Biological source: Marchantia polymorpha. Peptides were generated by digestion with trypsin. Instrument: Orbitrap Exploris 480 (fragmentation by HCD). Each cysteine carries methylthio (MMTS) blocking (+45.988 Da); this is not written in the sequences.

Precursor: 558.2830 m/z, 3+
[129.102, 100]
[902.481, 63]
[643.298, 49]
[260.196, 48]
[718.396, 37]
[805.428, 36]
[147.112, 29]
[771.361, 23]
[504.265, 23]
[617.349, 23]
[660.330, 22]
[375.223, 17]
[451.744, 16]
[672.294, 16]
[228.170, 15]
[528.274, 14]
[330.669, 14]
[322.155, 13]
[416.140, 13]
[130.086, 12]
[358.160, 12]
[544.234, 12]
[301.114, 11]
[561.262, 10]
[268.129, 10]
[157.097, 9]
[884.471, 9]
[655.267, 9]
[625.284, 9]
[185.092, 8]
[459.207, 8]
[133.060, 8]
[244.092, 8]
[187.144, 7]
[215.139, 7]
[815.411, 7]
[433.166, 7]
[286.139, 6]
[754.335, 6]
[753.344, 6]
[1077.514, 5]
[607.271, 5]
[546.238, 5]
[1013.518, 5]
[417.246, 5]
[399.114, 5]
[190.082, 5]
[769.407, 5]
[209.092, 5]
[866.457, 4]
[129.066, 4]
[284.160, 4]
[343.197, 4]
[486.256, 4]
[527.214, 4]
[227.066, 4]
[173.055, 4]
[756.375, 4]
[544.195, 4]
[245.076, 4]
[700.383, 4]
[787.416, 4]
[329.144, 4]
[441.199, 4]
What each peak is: y1-H2O at 129.102; y8 at 902.481; b6 at 643.298; y2 at 260.196; y6 at 718.396; y7 at 805.428; y1 at 147.112; b7 at 771.361; y4 at 504.265; y5 at 617.349; y3 at 375.223; y8++ at 451.744; b2 at 228.170; b5 at 528.274; b6++ at 322.155; int. DGQD at 416.140; y1-NH3 at 130.086; int. LED at 358.160; int. DGQ at 301.114; int. PST-H2O at 268.129; int. PS-CO at 157.097; y8-H2O at 884.471; int. PS at 185.092; int. TLED at 459.207; int. QD at 244.092; int. TL-CO at 187.144; int. TL at 215.139; int. PST at 286.139; b7-NH3 at 754.335; b7-H2O at 753.344; y9-NH3 at 1013.518; b3 at 343.197; y4-H2O at 486.256; int. ED-H2O at 227.066; int. DG at 173.055; int. ED at 245.076; y6-H2O at 700.383; y7-H2O at 787.416
Possible sequences:
  VKDGQDQPSTLEDIK - 0.99
Modified residues: none
Monoisotopic mass: 1671.8315 Da
Precursor mass error: -2.6 ppm
Bond coverage: 12 of 14
Neutral mass: 1671.827 Da
Order not fixed by the main ion series: V1-K2, G4-Q5